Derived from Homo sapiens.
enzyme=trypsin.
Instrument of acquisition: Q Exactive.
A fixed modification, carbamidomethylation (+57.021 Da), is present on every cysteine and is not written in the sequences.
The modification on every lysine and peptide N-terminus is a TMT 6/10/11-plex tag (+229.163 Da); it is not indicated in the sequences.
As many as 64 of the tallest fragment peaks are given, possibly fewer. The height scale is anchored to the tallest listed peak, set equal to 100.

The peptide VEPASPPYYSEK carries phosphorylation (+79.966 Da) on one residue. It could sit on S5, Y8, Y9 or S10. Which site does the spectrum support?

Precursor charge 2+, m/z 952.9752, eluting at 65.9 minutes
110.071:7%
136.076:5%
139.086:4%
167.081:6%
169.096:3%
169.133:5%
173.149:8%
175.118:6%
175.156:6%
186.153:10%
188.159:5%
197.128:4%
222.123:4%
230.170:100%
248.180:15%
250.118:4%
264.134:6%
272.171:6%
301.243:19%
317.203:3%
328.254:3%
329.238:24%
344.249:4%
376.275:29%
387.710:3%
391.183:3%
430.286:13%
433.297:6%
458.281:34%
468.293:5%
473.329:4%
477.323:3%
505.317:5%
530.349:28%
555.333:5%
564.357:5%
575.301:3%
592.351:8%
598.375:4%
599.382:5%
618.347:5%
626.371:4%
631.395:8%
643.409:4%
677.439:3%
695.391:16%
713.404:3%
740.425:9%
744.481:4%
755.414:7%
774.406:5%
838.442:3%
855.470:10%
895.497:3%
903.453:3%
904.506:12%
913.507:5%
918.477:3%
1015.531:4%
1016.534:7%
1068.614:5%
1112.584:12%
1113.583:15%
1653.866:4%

site: S5 | peptide: VEPAS[+79.9663]PPYYSEK. The site that agrees with y5 at 918.477, y6 at 1015.531 and y7 at 1112.584 is S5 and not Y8. Looking at y4 at 755.414, y6 at 1015.531 and y7 at 1112.584, the match is with S5, not with Y9. There is a fit between y3 at 592.351, y4 at 755.414 and y7 at 1112.584 and S5, and none between y3 at 592.351, y4 at 755.414 and y7 at 1112.584 and S10.

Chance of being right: 99%
Peak assignments: imm. Y = 136.076; whole tag = 230.170; a1 = 301.243; b1 = 329.238; y1 = 376.275; a2 = 430.286; b2 = 458.281; y2 = 505.317; b3 = 555.333; y3 = 592.351; a4 = 598.375; b4 = 626.371; b5-H3PO4 = 695.391; y4 = 755.414; y5 = 918.477; y6 = 1015.531; y7 = 1112.584; y7 iso1 = 1113.583